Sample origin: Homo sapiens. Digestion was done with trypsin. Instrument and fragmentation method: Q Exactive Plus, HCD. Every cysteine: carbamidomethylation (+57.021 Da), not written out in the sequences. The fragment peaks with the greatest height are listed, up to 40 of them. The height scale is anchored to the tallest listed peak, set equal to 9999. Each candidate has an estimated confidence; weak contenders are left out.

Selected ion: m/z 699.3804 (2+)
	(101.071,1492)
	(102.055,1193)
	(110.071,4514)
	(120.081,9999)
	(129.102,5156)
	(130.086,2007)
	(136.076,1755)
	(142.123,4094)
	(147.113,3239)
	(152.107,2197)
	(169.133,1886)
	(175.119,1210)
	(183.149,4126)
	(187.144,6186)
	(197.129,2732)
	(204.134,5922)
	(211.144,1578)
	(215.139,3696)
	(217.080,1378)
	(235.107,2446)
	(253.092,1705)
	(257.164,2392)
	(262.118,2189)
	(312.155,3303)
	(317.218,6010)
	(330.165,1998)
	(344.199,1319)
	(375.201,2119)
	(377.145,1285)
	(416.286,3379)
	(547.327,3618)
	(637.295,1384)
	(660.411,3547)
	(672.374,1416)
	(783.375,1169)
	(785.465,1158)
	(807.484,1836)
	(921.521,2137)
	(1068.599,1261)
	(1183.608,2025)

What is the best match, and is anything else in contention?
LTDFNFLMVLGK [almost certain]

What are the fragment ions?
120.081 -> imm F, 129.102 -> y1-H2O, 130.086 -> y1-NH3, 147.113 -> y1, 187.144 -> a2, 197.129 -> b2-H2O, 204.134 -> y2, 215.139 -> b2, 217.080 -> int. TD, 262.118 -> int. FN, 312.155 -> b3-H2O, 317.218 -> y3, 330.165 -> b3, 344.199 -> int. LMV, 375.201 -> int. NFL, 377.145 -> int. DFN, 416.286 -> y4, 547.327 -> y5, 660.411 -> y6, 807.484 -> y7, 921.521 -> y8, 1068.599 -> y9, 1183.608 -> y10

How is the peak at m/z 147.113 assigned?
The signal at m/z 147.113 is annotated y1: the last residue (K), charge 1+.

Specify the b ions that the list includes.
b2 and b3.

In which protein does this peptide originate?
Protein kinase C alpha type (PRKCA, P17252), residues 336 to 347; number of other genes with the same peptide: 1.